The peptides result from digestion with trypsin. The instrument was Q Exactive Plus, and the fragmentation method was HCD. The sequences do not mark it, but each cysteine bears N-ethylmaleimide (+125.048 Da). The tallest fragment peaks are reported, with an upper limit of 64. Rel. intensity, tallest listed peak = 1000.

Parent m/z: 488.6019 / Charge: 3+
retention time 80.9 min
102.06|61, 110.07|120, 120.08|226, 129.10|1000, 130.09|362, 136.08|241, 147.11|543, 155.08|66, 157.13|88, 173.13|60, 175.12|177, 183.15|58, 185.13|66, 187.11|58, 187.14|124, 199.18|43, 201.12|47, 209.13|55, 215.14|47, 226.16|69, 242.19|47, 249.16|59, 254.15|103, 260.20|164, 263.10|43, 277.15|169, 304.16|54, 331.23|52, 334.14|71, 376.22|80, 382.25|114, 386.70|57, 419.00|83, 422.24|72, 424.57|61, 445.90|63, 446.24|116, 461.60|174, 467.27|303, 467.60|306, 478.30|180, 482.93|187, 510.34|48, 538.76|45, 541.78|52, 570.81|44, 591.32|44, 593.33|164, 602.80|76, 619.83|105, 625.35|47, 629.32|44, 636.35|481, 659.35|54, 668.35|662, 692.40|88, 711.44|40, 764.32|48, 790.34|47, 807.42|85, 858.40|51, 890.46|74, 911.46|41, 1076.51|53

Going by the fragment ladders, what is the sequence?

Converting the precursor at m/z 488.6019 (3+) to neutral mass gives 1462.784 Da.

We read the y series from the C-terminus, starting from water plus a proton (19.018):
y1 147.11: +128.09 = K
y2 260.20: +113.09 = L/I
y3 331.23: +71.03 = A
y4 478.30: +147.07 = F
y5 593.33: +115.03 = D
y6 692.40: +99.07 = V
y7 807.42: +115.02 = D
From the last y ion up to MH+: 656.37 = a gap of unknown composition

b ions in order from the N-terminus, measured from a proton (1.007):
b2 226.16: +225.15 = a gap that fits K + P (order open)
b? 382.25: +156.09 = a gap that fits R, or G + V (order open)
b? 510.34: +128.09 = K

Joining the ladders at b 510.34 and y 807.42: 147.04 = M(+15.99)

Sequence with mass gaps: <225.15><156.09>KM[+15.9949]DVDFALK. L stands for leucine or isoleucine, which have the same mass.

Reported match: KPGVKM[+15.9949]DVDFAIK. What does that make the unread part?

225.15 = KP (calculated 225.148)
156.09 = GV (calculated 156.090)
The peptide's calculated mass is 1462.785 Da.

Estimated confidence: 0.99
Peak assignments: 120.08 [immonium F], 129.10 [y1-H2O], 130.09 [y1-NH3], 147.11 [y1], 155.08 [int PG], 157.13 [int AI-CO], 185.13 [int AI], 209.13 [b2-NH3], 226.16 [b2], 242.19 [y2-H2O], 254.15 [int PGV], 260.20 [y2], 263.10 [int DF], 331.23 [y3], 334.14 [int DFA], 382.25 [b4], 386.70 [b7++], 445.90 [y12+++], 467.27 [parent-CH4SO+++], 467.60 [parent-CH4SO+++ M+1], 478.30 [y4], 482.93 [parent-NH3+++], 510.34 [b5], 541.78 [y9++], 591.32 [y10++], 593.33 [y5], 602.80 [b11++], 619.83 [y11++], 636.35 [y12-CH4SO++], 659.35 [b12++], 668.35 [y12++], 692.40 [y6], 807.42 [y7], 890.46 [y8-CH4SO]